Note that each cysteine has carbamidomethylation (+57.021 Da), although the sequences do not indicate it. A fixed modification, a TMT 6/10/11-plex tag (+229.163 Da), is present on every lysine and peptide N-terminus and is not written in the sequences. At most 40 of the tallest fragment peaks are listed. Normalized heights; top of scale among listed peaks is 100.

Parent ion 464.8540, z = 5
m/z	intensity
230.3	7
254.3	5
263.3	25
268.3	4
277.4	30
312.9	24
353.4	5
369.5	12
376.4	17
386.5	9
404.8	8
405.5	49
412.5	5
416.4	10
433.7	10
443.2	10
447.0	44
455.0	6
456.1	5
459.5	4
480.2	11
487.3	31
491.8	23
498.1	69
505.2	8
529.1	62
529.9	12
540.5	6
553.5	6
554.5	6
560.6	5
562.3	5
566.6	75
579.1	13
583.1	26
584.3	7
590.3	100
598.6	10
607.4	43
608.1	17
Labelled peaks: no ion series assigned
Peptide matches: none found

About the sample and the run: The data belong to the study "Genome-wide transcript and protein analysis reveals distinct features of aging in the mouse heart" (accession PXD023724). The sample was obtained from Mus musculus. Experimental condition: strain: Diversity Outbred; material: heart; mixed in run: 10 mice of ages 6, 12 and 18 months, both sexes. The digesting enzyme was trypsin. Tandem mass spectra were obtained on Orbitrap Fusion by means of CID fragmentation. Low-resolution MS/MS; allow 0.5 m/z on fragment masses.